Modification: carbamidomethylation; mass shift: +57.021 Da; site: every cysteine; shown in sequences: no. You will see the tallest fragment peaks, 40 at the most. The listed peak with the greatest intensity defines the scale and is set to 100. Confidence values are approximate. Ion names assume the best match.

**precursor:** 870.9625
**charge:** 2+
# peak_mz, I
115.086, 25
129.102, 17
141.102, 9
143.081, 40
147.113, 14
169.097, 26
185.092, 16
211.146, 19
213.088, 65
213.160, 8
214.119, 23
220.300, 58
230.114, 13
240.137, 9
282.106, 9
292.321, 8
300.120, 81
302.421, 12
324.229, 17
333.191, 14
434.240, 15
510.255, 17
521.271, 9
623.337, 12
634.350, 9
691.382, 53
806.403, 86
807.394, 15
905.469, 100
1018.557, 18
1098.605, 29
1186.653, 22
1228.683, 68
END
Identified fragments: 147.11 y1 +K; 333.19 y2 +W; 434.24 y3 +T; 521.27 y4 +S; 634.35 y5 +L; 691.38 y6 +G; 806.40 y7 +N[+0.9840]; 905.47 y8 +V; 1018.56 y9 +I; 1228.68 y11 +PL; 143.08 b2 +AA; 214.12 b3 +A; 129.10 y1-H2O; 115.09 a2; 141.10 internal AP-CO; 169.10 internal AP; 185.09 internal SP; 211.15 internal PL; 213.09 internal PD; 213.16 internal IV; 282.11 internal PDS-H2O; 300.12 internal PDS; 324.23 internal PLI; 510.26 internal PDSPL; 623.34 internal PDSPLI
Peptide: AAAPDSPLIVN[+0.9840]GLSTWK
How sure: confident
Elemental formula: C79H125N19O25; Monoisotopic mass: 1739.9094 Da; Precursor error: +0.6 ppm; Intensity explained: 82%; Bond coverage: 12 of 16; Observed mass: 1739.910 Da; Order not shown by the fragments: P4-S6, P7-L8

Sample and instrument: enzyme=trypsin. The data come from Orbitrap Fusion. Fragments with a clear isotope pattern were recalculated as singly charged ions.